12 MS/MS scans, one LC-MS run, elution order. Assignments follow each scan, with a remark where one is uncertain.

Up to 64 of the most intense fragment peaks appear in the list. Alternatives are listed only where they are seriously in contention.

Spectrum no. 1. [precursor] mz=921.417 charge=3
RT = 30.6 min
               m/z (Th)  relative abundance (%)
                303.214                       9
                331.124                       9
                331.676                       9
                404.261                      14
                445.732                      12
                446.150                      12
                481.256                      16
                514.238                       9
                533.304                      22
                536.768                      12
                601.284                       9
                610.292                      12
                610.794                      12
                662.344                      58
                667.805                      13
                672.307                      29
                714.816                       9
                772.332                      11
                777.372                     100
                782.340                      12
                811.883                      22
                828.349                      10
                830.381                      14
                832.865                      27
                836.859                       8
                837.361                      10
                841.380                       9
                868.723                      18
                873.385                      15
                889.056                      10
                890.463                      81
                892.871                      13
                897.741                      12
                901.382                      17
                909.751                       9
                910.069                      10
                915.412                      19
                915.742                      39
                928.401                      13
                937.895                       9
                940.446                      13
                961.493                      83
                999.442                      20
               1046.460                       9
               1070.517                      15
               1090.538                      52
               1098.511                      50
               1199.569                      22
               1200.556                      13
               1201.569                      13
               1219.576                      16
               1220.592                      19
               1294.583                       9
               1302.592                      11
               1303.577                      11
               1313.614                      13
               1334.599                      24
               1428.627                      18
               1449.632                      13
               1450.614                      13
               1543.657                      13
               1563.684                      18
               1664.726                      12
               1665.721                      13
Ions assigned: 303.214 = y2, 331.124 = b4, 331.676 = y5^2, 404.261 = y3, 445.732 = y7^2, 446.150 = TNDD internal, 481.256 = y8^2, 533.304 = y4, 536.768 = y9-18^2, 601.284 = y10-18^2, 610.292 = y10^2, 610.794 = y10^2+i, 662.344 = y5, 667.805 = y11^2, 672.307 = b7, 714.816 = b14^2, 772.332 = b15^2, 777.372 = y6, 782.340 = y13^2, 828.349 = b16-17^2, 830.381 = y22^3, 832.865 = y14^2, 836.859 = b16^2, 837.361 = b16^2+i, 868.723 = y23^3, 873.385 = y15-18^2, 890.463 = y7, 892.871 = b17-17^2, 897.741 = y24^3, 901.382 = b17^2, 915.412 = precursor-18^3, 915.742 = precursor-17^3, 961.493 = y8, 999.442 = b10, 1070.517 = a11, 1090.538 = y9, 1098.511 = b11, 1199.569 = b12, 1201.569 = y10-18, 1219.576 = y10, 1302.592 = y23^2, 1313.614 = b13, 1334.599 = y11, 1428.627 = b14, 1449.632 = y12, 1543.657 = b15, 1563.684 = y13, 1664.726 = y14, 1665.721 = y14+i
Best match: ASN(deam)GNARPETVTNDDEEALDEETKR (98%)
Modifications: deamidation on N3; Organism: Homo sapiens

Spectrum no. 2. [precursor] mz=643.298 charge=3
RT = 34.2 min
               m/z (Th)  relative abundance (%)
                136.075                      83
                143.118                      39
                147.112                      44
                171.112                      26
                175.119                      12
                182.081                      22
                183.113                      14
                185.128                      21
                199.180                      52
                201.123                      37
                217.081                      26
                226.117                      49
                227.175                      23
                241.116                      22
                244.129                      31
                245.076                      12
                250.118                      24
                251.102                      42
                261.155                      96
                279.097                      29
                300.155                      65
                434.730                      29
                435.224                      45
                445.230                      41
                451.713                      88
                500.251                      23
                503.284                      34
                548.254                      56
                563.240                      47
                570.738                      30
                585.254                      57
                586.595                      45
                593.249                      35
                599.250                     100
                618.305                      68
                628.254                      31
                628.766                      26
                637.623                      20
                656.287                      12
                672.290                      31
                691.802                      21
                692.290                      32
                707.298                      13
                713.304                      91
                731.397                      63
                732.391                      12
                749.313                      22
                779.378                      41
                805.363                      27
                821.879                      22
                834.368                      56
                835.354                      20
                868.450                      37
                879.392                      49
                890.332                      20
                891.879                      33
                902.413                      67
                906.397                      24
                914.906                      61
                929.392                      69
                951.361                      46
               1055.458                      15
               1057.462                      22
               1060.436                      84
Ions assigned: 143.118 = a2, 147.112 = y1, 171.112 = b2, 244.129 = y2-17, 261.155 = y2, 434.730 = y7^2, 500.251 = y8^2, 503.284 = y4, 548.254 = y13^3, 586.595 = y14^3, 599.250 = b10^2, 618.305 = y5, 637.623 = precursor-17^3, 672.290 = b6, 713.304 = b12^2, 731.397 = y6, 821.879 = y13^2, 834.368 = b14^2, 868.450 = y7, 879.392 = y14^2, 906.397 = y15-17^2, 914.906 = y15^2, 929.392 = b8, 1060.436 = b9
Best match: VAN(deam)DRDQEMHIDLENK (99%)
Modifications: deamidation on N3; Organism: Homo sapiens

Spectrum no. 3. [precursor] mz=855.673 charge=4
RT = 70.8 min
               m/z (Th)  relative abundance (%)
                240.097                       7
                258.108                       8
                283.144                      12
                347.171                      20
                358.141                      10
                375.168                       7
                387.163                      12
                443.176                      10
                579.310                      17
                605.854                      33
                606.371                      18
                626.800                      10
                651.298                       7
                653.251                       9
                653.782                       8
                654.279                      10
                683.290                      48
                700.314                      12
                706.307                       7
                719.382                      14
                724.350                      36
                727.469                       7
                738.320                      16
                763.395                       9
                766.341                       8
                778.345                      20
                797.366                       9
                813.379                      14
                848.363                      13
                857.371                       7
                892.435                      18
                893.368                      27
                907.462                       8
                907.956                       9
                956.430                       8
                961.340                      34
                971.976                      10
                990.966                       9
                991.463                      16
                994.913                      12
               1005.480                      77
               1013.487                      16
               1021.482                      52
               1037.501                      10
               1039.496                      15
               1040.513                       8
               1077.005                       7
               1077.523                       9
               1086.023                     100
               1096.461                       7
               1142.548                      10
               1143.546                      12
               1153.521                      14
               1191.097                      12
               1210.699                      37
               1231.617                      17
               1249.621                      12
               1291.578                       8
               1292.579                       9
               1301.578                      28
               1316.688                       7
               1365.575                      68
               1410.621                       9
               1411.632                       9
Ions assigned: 358.141 = PME internal, 443.176 = EPSE internal, 579.310 = b5-18, 605.854 = y10^2, 719.382 = y12-17^2, 724.350 = y18^3, 727.469 = y6, 763.395 = b7-18, 892.435 = b8-18, 907.462 = y15^2, 907.956 = y15^2+i, 971.976 = y16^2, 1021.482 = b9-18, 1037.501 = y17^2, 1039.496 = b9, 1077.005 = y18-18^2, 1077.523 = y18-17^2, 1086.023 = y18^2, 1142.548 = y19^2, 1191.097 = y20^2, 1210.699 = y10, 1231.617 = b11-18, 1249.621 = b11
Best match: EPIKEPSEEPLPMETEEEDPKEEPIKEIK (90%)
Modifications: none; Organism: Homo sapiens

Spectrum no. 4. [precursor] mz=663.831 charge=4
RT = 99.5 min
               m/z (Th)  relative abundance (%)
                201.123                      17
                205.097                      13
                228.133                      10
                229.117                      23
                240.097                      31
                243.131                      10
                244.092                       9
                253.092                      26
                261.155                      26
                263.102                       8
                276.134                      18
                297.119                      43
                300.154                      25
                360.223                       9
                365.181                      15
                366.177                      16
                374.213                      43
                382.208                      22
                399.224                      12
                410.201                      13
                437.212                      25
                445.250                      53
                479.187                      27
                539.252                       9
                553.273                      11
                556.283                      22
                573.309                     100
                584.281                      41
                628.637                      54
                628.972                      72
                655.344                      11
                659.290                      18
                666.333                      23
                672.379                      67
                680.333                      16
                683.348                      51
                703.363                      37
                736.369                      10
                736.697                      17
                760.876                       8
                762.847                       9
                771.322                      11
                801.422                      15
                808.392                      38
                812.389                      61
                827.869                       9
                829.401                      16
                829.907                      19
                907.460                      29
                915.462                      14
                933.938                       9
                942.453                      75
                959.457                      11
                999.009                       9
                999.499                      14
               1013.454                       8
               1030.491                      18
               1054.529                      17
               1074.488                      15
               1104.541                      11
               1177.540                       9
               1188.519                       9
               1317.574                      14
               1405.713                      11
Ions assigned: 240.097 = b2-18, 261.155 = y2, 297.119 = b3-18, 300.154 = GLE internal, 360.223 = y3, 399.224 = GLEV internal, 410.201 = b4-18, 479.187 = PEHD internal, 553.273 = y13^3, 628.637 = y15^3, 628.972 = y15^3+i, 666.333 = y16^3, 703.363 = y11^2, 760.876 = y12^2, 829.401 = y13^2, 829.907 = y13^2+i, 933.938 = y15-17^2, 942.453 = y15^2, 1104.541 = y18-17^2, 1405.713 = y11
Best match: EQGLEVLPEHDPIRDQSWYVNK (90%)
Modifications: none; Organism: Homo sapiens
Probable second peptide in the scan: HDIAFVEFDNEVQAGAAR, charge 3, m/z 663.65; its peaks: 253.092 = b2, 366.177 = b3, 374.213 = y4, 437.212 = b4, 445.250 = y5, 573.309 = y6, 584.281 = b5, 672.379 = y7, 683.348 = b6, 801.422 = y8, 812.389 = b7, 915.462 = y9, 959.457 = b8, 1030.491 = y10, 1074.488 = b9, 1317.574 = b11

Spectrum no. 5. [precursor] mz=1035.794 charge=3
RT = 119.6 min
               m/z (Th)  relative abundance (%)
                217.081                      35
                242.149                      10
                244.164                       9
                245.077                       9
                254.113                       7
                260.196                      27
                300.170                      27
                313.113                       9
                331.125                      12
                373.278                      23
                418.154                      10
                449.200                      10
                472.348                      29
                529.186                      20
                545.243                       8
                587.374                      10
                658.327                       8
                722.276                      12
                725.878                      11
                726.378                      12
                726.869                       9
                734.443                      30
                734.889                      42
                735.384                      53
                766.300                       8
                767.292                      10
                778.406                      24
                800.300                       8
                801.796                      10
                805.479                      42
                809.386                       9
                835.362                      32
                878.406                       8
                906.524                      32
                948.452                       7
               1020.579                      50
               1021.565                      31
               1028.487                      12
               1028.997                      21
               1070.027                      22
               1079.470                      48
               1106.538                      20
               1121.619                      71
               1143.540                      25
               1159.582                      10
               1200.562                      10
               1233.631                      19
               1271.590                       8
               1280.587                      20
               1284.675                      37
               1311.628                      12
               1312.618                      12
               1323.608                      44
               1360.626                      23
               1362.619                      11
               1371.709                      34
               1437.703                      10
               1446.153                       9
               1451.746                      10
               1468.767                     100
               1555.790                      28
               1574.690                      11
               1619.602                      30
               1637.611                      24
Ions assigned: 217.081 = b2, 260.196 = y2, 313.113 = b3-18, 331.125 = b3, 373.278 = y3, 418.154 = b4, 449.200 = PSYT internal, 472.348 = y4, 529.186 = b5-18, 587.374 = y5, 725.878 = y13-18^2, 726.378 = y13-17^2, 734.443 = y6, 734.889 = y13^2, 767.292 = b14-17^2, 778.406 = y14^2, 805.479 = y7, 906.524 = y8, 1020.579 = y9, 1121.619 = y10, 1143.540 = y21^2, 1271.590 = y23-17^2, 1284.675 = y11, 1371.709 = y12, 1451.746 = y13-17, 1468.767 = y13, 1555.790 = y14, 1619.602 = b15-18, 1637.611 = b15
Best match: TDNSEC(cam)ISSHC(cam)GTTSPSYTNTAFDVLLK (99%)
Modifications: carbamidomethylation on C6 and carbamidomethylation on C11; Organism: Homo sapiens

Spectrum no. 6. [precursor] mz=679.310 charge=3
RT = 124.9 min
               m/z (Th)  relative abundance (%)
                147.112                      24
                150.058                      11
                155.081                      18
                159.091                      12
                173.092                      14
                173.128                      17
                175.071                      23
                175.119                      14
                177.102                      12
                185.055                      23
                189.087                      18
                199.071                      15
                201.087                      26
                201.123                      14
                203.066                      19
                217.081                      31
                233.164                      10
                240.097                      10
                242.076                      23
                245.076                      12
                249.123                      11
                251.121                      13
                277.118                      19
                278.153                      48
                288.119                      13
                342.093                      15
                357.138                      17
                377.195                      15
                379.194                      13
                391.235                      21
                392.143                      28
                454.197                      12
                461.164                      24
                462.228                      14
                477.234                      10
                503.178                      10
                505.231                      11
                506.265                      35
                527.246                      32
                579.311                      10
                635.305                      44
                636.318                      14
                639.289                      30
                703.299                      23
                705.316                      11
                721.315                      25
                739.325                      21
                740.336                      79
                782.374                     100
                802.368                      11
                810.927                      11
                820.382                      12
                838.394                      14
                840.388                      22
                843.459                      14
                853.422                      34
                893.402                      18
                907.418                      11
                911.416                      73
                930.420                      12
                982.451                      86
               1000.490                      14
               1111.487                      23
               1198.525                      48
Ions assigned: 147.112 = y1, 155.081 = GP internal, 173.092 = EA-28 internal, 173.128 = TV-28 internal, 175.071 = a2, 185.055 = b2-18, 189.087 = ST internal, 199.071 = SE-18 internal, 201.087 = EA internal, 201.123 = TV internal, 203.066 = b2, 217.081 = SE internal, 242.076 = b3-18, 245.076 = ED internal, 249.123 = EF-28 internal, 277.118 = EF internal, 278.153 = y2, 288.119 = SEA internal, 357.138 = b4, 379.194 = PPPS internal, 391.235 = y3, 392.143 = FED internal, 454.197 = b5, 505.231 = FEDI internal, 506.265 = y4, 579.311 = PPPSTV internal, 635.305 = y5, 721.315 = b8-18, 739.325 = b8, 782.374 = y6, 820.382 = b9-18, 838.394 = b9, 840.388 = y15^2, 893.402 = y7-18, 907.418 = b10-18, 911.416 = y7, 982.451 = y8, 1111.487 = y9, 1198.525 = y10
Best match: DSGPPPSTVSEAEFEDIMK (99%)
Modifications: none; Organism: Homo sapiens

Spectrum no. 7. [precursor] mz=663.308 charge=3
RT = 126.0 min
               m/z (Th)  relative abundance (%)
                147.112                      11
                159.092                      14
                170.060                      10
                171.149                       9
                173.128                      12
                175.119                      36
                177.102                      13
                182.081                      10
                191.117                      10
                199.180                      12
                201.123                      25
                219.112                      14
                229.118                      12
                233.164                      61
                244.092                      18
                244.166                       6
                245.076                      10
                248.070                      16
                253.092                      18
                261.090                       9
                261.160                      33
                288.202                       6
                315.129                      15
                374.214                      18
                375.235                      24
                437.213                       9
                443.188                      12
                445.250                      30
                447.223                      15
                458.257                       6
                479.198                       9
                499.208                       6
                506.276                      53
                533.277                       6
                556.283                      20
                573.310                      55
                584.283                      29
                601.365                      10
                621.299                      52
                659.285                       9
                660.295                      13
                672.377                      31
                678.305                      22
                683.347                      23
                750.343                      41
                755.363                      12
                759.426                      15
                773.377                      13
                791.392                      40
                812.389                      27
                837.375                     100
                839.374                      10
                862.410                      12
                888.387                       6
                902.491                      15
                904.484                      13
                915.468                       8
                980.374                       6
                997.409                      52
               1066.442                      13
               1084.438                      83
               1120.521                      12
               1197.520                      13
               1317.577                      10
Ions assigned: 173.128 = LS-28 internal, 175.119 = y1, 201.123 = LS internal, 233.164 = a2, 245.076 = ED internal, 248.070 = SC(cam) internal, 261.160 = b2, 288.202 = y2, 375.235 = y3, 447.223 = b4, 499.208 = y8^2, 506.276 = y4, 660.295 = b7-18, 678.305 = b7, 750.343 = y6, 773.377 = b8-18, 791.392 = b8, 837.375 = y7, 904.484 = b9, 980.374 = y8-17, 997.409 = y8, 1084.438 = y9, 1197.520 = y10
Best match: FLADSSGLLSC(cam)SEDMSIR (99%)
Modifications: carbamidomethylation on C11; Organism: Homo sapiens

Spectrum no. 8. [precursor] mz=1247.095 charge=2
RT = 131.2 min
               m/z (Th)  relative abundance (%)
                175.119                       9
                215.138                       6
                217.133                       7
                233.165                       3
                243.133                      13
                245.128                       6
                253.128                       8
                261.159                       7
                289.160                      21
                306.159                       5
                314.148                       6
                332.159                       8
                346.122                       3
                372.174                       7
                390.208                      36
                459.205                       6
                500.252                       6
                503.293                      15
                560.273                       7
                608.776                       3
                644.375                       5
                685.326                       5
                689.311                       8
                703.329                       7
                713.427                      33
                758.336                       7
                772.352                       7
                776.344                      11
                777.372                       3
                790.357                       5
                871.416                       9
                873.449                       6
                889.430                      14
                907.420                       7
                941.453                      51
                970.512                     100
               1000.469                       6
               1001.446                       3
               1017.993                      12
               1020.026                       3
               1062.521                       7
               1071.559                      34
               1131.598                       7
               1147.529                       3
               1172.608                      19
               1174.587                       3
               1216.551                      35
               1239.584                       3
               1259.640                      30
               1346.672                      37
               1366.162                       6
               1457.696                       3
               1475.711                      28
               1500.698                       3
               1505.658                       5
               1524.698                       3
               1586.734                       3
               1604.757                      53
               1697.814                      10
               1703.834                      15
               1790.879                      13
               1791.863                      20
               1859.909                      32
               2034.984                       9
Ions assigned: 175.119 = y1, 215.138 = a2, 217.133 = PF-28 internal, 243.133 = b2, 245.128 = PF internal, 289.160 = y3, 314.148 = SPF-18 internal, 332.159 = SPF internal, 346.122 = EES internal, 372.174 = b3, 390.208 = y4, 459.205 = b4, 503.293 = y5, 560.273 = PFSVE internal, 689.311 = PFSVEE internal, 703.329 = b6, 713.427 = y7, 772.352 = b7-18, 790.357 = b7, 871.416 = b8-18, 889.430 = b8, 970.512 = y9, 1000.469 = b9-18, 1017.993 = y19^2, 1071.559 = y10, 1172.608 = y11, 1259.640 = y12, 1346.672 = y13, 1457.696 = y14-18, 1475.711 = y14, 1505.658 = b14-18, 1586.734 = y15-18, 1604.757 = y15, 1703.834 = y16, 2034.984 = y19
Best match: IEESPFSVEESSTTPC(cam)PLLTGGR (99%)
Modifications: carbamidomethylation on C16; Organism: Homo sapiens

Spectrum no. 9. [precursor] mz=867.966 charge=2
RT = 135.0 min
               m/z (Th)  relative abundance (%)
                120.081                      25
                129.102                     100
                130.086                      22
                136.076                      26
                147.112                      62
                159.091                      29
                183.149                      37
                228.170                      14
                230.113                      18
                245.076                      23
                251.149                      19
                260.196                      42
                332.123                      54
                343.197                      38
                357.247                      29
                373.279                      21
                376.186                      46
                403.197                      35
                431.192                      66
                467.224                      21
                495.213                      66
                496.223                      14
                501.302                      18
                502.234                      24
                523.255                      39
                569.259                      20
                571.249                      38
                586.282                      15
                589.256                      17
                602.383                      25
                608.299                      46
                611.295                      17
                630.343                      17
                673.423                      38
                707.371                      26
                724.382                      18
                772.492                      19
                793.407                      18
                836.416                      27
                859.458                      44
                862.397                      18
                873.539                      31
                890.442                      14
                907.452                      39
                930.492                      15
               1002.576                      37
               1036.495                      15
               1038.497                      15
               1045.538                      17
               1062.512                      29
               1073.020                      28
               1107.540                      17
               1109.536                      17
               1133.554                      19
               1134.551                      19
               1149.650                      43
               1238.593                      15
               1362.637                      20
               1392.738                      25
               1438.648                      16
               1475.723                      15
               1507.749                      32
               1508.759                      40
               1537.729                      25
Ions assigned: 120.081 = imm. F, 129.102 = y1-18, 130.086 = y1-17, 147.112 = y1, 228.170 = b2, 260.196 = y2, 343.197 = b3, 373.279 = y3, 569.259 = b5-17, 586.282 = b5, 602.383 = y5, 673.423 = y6, 772.492 = y7, 859.458 = precursor-17^2, 862.397 = b7, 873.539 = y8, 1002.576 = y9, 1062.512 = b9, 1133.554 = b10, 1134.551 = b10+i, 1149.650 = y10, 1362.637 = b12, 1392.738 = y12, 1475.723 = b13, 1507.749 = y13, 1508.759 = y13+i
Best match: KVDNEFETVATQLLK (99%)
Modifications: none; Organism: Homo sapiens

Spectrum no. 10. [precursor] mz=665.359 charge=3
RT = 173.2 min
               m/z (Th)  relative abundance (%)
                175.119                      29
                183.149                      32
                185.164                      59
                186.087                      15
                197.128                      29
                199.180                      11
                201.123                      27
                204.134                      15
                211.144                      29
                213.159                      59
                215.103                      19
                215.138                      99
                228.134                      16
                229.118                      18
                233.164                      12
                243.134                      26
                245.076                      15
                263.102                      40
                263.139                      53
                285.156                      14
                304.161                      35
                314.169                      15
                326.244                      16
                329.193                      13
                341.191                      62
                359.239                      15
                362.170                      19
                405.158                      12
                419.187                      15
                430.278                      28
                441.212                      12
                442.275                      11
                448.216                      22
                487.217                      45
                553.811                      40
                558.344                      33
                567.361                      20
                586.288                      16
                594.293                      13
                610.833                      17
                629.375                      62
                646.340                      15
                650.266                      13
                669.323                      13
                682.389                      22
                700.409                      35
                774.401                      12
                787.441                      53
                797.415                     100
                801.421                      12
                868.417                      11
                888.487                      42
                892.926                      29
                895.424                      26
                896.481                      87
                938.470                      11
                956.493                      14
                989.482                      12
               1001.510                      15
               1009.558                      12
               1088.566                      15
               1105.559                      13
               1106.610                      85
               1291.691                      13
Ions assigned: 204.134 = y2, 215.138 = a2, 243.134 = b2, 285.156 = VAN internal, 314.169 = DVV internal, 341.191 = y3, 362.170 = FDV internal, 487.217 = b4-18, 553.811 = y10^2, 567.361 = y5, 586.288 = b5-18, 610.833 = y11^2, 682.389 = y6, 774.401 = b7, 797.415 = y7, 896.481 = y8, 1009.558 = y9, 1106.610 = y10, 1291.691 = y12
Best match: ELFDVVANPLVN(deam)DLIHGK (99%)
Modifications: deamidation on N12; Organism: Homo sapiens

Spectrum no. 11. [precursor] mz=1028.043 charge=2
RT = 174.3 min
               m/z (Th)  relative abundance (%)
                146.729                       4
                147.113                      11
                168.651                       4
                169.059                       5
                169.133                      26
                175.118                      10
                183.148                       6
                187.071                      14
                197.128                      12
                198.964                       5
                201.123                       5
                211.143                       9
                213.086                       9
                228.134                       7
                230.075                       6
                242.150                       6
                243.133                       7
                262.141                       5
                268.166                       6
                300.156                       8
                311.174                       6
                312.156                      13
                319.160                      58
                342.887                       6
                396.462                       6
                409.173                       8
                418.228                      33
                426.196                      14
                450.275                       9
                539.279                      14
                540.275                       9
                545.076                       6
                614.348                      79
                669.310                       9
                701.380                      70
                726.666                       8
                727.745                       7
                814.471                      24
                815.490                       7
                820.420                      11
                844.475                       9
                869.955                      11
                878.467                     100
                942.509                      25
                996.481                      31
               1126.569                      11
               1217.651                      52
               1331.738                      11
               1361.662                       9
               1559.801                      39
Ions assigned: 147.113 = y1, 169.059 = b2-18, 169.133 = PV-28 internal, 183.148 = LP-28 internal, 187.071 = b2, 197.128 = PV internal, 201.123 = IS internal, 211.143 = LP internal, 228.134 = NI internal, 230.075 = N(deam)N internal, 242.150 = QI internal, 262.141 = y2, 268.166 = GLP internal, 300.156 = b3, 312.156 = PVN(deam) internal, 319.160 = y3, 418.228 = y4, 426.196 = PVN(deam)N internal, 539.279 = PVN(deam)NI internal, 614.348 = y6, 701.380 = y7, 814.471 = y8, 820.420 = b8-18, 869.955 = y16-17^2, 878.467 = y16^2, 1217.651 = y11, 1559.801 = y14
Best match: EGLPVN(deam)NIFQQISPVVGDK (60%); alternatively EGLPVNN(deam)IFQQISPVVGDK (40%)
Localization is not certain.
Organism: Homo sapiens

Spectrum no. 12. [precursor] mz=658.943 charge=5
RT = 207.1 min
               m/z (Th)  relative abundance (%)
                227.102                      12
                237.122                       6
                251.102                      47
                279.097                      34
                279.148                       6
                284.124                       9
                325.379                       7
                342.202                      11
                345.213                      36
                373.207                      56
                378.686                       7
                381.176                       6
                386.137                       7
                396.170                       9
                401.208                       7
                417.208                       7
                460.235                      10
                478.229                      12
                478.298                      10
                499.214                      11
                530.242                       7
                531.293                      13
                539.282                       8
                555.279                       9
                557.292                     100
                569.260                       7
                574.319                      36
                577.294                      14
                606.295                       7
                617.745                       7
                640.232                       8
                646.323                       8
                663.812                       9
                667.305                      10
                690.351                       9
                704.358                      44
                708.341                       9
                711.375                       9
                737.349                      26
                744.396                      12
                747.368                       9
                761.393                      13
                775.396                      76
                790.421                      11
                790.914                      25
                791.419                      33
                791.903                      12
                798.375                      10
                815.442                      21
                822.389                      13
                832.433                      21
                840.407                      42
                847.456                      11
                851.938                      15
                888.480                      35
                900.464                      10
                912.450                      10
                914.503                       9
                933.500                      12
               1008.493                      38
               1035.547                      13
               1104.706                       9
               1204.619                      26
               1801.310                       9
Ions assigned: 227.102 = EP internal, 279.148 = y5^2, 284.124 = GEP internal, 342.202 = b3, 373.207 = y3, 381.176 = PPAD internal, 460.235 = y4, 478.229 = PPPAD internal, 478.298 = PAPVL internal, 499.214 = PNTGE internal, 539.282 = y5-18, 557.292 = y5, 577.294 = PPPADV internal, 704.358 = y6, 711.375 = b7, 775.396 = y7, 822.389 = b8-18, 840.407 = b8, 851.938 = y16^2, 888.480 = y8, 900.464 = y17^2, 1008.493 = b10, 1035.547 = y9, 1204.619 = b12
Best match: ILDPNTGEPAPVLSSPPPADVSTFLAFPSPEK (90%)
Modifications: none; Organism: Homo sapiens

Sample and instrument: Sample species: Homo sapiens. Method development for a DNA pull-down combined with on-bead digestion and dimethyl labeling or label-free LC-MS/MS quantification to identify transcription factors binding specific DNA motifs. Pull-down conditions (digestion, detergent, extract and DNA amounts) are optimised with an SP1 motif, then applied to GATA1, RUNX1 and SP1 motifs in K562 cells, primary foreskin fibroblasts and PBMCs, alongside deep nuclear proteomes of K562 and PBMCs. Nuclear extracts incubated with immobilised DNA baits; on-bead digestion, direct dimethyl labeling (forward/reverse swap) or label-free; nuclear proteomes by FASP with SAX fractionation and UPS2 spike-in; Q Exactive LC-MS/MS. Conditions of this sample: strain: K562; treatment: none (nuclear proteome); extract: nuclear extract, FASP digest; method: label-free, SAX fractionation; fraction: SAX pH 3. The peptides come from proteins digested with trypsin. MS/MS fragmentation: HCD.